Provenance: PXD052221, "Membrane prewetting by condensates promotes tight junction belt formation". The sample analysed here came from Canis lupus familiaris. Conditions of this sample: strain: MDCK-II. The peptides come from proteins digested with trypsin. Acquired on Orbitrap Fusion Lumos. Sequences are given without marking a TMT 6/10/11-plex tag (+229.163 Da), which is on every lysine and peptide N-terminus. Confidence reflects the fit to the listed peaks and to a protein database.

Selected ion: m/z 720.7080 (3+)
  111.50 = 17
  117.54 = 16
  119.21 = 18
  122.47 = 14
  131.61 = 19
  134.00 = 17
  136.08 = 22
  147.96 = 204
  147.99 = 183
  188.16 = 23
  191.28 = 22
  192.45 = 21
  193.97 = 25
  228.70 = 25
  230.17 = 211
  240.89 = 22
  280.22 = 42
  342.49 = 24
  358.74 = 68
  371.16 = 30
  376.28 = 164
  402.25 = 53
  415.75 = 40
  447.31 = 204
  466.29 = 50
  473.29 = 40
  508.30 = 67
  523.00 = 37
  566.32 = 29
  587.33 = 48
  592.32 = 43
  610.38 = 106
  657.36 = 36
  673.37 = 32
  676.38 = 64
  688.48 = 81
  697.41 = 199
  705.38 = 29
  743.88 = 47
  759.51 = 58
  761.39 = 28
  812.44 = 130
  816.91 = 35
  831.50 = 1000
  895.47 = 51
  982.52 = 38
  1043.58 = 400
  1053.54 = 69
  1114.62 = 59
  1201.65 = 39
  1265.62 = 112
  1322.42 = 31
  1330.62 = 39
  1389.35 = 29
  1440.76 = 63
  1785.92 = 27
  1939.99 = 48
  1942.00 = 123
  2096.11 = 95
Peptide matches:
#1 KEDPDASM[Oxidation]DSYAK [near certain, 99%]
Modifications: oxidation on M8
Formula: C84[13C]12H153N18[15N]3O32S
Bond coverage: 10 of 12
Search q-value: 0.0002
Measured neutral mass: 2159.102 Da
Fragment annotation: 136.08 (Imm-Y); 230.17 (intact tag); 358.74 (b2 2+); 371.16 (int(PDAS)); 376.28 (y1); 447.31 (y2); 592.32 (b7-H2O 2+); 610.38 (y3); 688.48 (a2); 697.41 (y4); 812.44 (y5); 831.50 (b3); 895.47 (y6-CH4SO); 1043.58 (b5); 1053.54 (y8-CH4SO); 1114.62 (b6); 1201.65 (b7); 1265.62 (y10-CH4SO)